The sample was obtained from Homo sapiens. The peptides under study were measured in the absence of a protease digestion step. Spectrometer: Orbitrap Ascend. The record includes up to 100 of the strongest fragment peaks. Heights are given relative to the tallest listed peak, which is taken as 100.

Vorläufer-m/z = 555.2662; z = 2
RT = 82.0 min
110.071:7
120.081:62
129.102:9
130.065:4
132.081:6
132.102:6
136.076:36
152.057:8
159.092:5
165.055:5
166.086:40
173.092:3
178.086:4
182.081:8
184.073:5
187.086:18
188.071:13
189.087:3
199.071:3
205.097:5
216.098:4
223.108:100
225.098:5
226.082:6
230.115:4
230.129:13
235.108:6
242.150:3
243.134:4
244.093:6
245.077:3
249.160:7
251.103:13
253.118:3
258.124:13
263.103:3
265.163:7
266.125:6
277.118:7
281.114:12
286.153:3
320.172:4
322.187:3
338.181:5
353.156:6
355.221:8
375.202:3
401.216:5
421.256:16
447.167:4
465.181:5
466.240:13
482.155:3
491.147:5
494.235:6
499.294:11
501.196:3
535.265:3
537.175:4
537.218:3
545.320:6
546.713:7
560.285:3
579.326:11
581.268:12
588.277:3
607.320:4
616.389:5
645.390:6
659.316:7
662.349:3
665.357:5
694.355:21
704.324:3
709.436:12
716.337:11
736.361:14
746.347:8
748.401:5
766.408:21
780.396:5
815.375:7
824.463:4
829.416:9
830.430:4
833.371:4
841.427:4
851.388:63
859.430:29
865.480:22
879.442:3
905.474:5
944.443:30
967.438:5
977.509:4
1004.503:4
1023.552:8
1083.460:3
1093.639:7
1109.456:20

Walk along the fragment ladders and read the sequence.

Precursor (2+) at m/z 555.2662: neutral mass 1108.518 Da.

The y-ion series, read from the C-terminus, with a start of 19.018 (water plus a proton):
y1 166.086: +147.068 = F
y2 281.114: +115.028 = D
y? 659.316: +378.202 = residues left unassigned
y? 746.347: +87.031 = S
y? 859.430: +113.083 = L/I
Step from the final y ion to the whole peptide (MH+): 250.10 = a gap, perhaps C + F, or S + Y

With a proton (1.007) as the starting point, the b ladder from the N-terminus reads:
b2 251.103: +250.096 = a gap, perhaps C + F, or S + Y
b? 588.277: +337.174 = residues left unassigned
b? 716.337: +128.060 = Q
b? 829.416: +113.079 = L/I
b? 944.443: +115.027 = D
MH+ - H2O - last b ion: 147.07 = F

Across the two ladders, b 588.277 to the complement of y 659.316: 137.06 = H

What the steps support is <250.096>LSHQLDF; they leave the rest open. L = Leu or Ile.

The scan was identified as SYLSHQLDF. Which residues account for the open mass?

The gap of 250.096 is SY, calculated 250.095.
Its calculated mass is 1108.519 Da, and the precursor gives 1108.518.

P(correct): 0.99
Identified fragments: a2 (223.11) | immonium F (120.08) | y1 (166.09) | immonium Y (136.08) | b8 (944.44) | y7 (859.43) | b2 (251.10) | LSHQ internal (466.24) | y2 (281.11) | b6 (716.34) | b7 (829.42) | y6 (746.35) | immonium H (110.07) | y5 (659.32) | HQLD internal (494.24) | SHQ internal (353.16) | LSH internal (338.18) | y7-H2O (841.43) | LSH-H2O internal (320.17) | y2-H2O (263.10) | a5 (560.29) | b5 (588.28)